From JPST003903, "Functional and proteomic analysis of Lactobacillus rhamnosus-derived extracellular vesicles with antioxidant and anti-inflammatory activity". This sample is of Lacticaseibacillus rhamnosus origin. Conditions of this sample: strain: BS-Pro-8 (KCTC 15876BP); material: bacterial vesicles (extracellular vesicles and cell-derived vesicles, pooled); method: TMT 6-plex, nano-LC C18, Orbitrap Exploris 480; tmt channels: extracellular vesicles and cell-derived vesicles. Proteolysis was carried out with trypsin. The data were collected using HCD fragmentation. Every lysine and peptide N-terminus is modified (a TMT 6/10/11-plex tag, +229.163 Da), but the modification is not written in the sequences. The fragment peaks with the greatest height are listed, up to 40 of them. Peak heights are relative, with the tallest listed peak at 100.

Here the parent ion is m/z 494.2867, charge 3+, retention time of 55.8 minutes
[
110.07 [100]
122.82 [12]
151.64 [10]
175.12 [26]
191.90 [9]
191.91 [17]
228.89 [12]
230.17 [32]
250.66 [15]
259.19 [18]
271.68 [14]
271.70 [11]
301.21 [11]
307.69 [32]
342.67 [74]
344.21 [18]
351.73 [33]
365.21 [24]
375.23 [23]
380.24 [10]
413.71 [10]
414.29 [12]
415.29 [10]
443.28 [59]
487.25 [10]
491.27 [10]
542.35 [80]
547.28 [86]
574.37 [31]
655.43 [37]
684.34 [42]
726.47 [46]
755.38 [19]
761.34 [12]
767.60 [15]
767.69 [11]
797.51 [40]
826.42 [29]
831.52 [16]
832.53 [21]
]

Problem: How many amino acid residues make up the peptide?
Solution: The peptide has 12 residues.

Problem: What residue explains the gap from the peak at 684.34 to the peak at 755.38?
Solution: The gap amounts to 71.04; the matching residue is alanine (A) at residue mass 71.04.

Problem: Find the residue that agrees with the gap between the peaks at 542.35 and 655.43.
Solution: Gap of 113.08 observed, consistent with residue mass 113.08 for leucine or isoleucine (L/I).

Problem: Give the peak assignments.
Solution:
- y1, 175.12
- y3, 375.23
- y5, 547.28
- y6, 684.34
- y6²⁺, 342.67
- y7, 755.38
- y8, 826.42
- y8²⁺, 413.71
- b1, 344.21
- b2, 443.28
- b3, 542.35
- b4, 655.43
- b5, 726.47
- b6, 797.51
- a2, 415.29
- immonium H, 110.07
- tag ion, 230.17

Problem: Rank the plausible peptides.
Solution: NVVIAAHGN(deam)SLR [confident, 98%]

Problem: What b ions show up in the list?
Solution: b1, b2, b3, b4, b5 and b6.

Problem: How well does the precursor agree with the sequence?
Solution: From the calculated m/z, 494.2860, an error of +1.5 ppm follows.